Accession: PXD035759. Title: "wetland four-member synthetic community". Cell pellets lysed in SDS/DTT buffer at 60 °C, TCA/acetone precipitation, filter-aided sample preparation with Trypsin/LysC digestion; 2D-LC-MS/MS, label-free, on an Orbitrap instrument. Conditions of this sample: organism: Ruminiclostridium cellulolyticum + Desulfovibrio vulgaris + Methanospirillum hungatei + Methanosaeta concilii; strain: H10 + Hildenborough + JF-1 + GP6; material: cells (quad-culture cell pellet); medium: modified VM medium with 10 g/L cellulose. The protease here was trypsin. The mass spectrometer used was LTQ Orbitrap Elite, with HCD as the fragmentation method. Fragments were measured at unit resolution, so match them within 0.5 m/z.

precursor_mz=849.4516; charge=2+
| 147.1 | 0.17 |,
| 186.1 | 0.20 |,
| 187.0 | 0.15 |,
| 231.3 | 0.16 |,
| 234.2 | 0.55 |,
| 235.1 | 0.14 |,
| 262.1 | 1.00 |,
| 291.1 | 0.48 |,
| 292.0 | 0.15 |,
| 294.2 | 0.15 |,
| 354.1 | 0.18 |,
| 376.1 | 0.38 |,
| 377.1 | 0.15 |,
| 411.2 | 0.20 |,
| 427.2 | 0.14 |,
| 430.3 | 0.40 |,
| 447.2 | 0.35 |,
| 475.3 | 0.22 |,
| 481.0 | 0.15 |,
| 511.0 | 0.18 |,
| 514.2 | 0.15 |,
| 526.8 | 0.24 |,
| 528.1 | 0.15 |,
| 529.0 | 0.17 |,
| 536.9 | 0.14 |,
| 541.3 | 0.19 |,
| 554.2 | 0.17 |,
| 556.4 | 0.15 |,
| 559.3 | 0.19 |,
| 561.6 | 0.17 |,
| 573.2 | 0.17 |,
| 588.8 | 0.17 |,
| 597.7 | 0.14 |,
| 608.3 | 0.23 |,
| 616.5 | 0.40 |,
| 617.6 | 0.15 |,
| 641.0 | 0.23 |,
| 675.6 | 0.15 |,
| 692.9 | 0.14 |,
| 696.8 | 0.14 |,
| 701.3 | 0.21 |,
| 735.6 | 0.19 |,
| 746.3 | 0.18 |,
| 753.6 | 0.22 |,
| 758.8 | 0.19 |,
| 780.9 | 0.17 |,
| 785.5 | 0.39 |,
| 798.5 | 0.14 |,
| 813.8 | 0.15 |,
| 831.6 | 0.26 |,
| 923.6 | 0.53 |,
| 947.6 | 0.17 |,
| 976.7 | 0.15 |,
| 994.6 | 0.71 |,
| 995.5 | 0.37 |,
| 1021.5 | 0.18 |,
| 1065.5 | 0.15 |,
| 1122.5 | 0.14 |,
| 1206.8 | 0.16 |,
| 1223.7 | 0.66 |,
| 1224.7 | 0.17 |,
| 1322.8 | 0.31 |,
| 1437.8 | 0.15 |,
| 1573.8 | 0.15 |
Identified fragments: 147.1 y1 +K | 430.3 y4 +GLL | 616.5 y6 +AD | 753.6 y7 +H | 923.6 y9 +GI | 994.6 y10 +A | 1223.7 y12 +TQ | 1322.8 y13 +V | 262.1 b2 +NF | 376.1 b3 +N | 475.3 b4 +V | 559.3 b5-NH3 | 1065.5 b10-NH3 | 234.2 a2 | 617.6 y6 isotope | 995.5 y10 isotope | 1224.7 y12 isotope
Peptide matches:
- NFNVTQAGIHADGLLK	almost certain, 99%
Matched intensity: 43% | Bond coverage: 9 of 15 | Taxon: Ruminiclostridium cellulolyticum